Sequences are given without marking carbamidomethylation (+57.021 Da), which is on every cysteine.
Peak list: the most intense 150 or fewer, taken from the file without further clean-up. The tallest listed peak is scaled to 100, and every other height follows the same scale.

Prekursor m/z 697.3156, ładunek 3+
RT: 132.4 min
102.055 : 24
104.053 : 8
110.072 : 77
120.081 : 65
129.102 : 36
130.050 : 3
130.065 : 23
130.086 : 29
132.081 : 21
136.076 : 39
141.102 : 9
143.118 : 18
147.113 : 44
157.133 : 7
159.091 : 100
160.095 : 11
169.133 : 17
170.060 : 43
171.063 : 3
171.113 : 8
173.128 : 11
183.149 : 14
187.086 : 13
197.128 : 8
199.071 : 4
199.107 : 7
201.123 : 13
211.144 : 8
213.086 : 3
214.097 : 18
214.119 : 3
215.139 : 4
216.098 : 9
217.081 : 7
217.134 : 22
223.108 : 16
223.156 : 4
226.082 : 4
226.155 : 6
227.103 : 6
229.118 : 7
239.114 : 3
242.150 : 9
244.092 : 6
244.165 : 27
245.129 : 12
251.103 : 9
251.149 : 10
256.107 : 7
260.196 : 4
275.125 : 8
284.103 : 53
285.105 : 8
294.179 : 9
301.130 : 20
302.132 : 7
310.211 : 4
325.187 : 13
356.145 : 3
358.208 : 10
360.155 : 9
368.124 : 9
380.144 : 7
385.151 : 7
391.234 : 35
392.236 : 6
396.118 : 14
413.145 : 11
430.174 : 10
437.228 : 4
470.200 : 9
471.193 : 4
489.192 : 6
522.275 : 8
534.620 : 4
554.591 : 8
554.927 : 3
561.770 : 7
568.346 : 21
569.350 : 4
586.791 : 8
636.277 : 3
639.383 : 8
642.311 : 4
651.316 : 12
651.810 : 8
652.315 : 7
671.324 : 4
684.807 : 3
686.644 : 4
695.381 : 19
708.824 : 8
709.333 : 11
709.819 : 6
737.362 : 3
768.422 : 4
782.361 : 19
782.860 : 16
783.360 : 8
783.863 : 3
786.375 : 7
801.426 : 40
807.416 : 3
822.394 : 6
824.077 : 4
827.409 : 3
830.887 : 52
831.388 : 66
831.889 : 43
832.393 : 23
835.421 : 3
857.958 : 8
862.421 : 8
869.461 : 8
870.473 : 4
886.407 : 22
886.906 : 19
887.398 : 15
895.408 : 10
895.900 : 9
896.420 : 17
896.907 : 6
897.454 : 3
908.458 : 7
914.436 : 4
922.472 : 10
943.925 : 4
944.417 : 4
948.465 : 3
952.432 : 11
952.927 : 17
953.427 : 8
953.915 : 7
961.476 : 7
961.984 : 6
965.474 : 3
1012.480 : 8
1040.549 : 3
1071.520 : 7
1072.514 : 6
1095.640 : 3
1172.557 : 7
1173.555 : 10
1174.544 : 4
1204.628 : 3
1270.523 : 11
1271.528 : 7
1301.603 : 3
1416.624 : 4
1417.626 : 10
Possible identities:
  WNEPFDETYTREMPFK: near certain, 99%
Modified residues: none
Molecular formula: C96H132N22O29S
Error: -0.1 ppm
Matched intensity: 49%
Backbone bonds with an ion: 15 of 15
From protein: Serpin B9 (SERPINB9, P50453)
Position in protein: 171-186
Precursor neutral mass: 2088.925 Da
Residues the ladder does not order: none
Peak assignments:
ion	m/z
imm E	102.055
imm M	104.053
imm F	120.081
y1-H2O	129.102
y1-NH3	130.086
imm Y	136.076
y1	147.113
imm W	159.091
imm W iso1	160.095
b2-NH3	284.103
b2-NH3 iso1	285.105
y2	294.179
b2	301.130
b2 iso1	302.132
internal-PFD	360.155
y3	391.234
y3 iso1	392.236
b3-NH3	413.145
b3	430.174
y4	522.275
y9++	586.791
y10-H2O++	642.311
y5	651.316
y5 iso1	652.315
y11++	708.824
y12++	782.361
y12++ iso1	782.860
y12++ iso2	783.360
y12++ iso3	783.863
y6	807.416
y13++	830.887
y13++ iso1	831.388
y13++ iso2	831.889
y13++ iso3	832.393
y14-H2O++	886.407
y14-H2O++ iso1	886.906
y14++	895.408
y7	908.458
y15-NH3++	943.925
y15++	952.432
y15++ iso1	952.927
y15++ iso2	953.427
y8	1071.520
y8 iso1	1072.514
y10	1301.603

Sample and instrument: Organism: Homo sapiens. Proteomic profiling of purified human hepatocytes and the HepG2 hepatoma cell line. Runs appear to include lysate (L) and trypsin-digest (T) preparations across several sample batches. Sample conditions: method: Q Exactive, LC-MS/MS. Enzyme: trypsin. Fragmentation mode: HCD.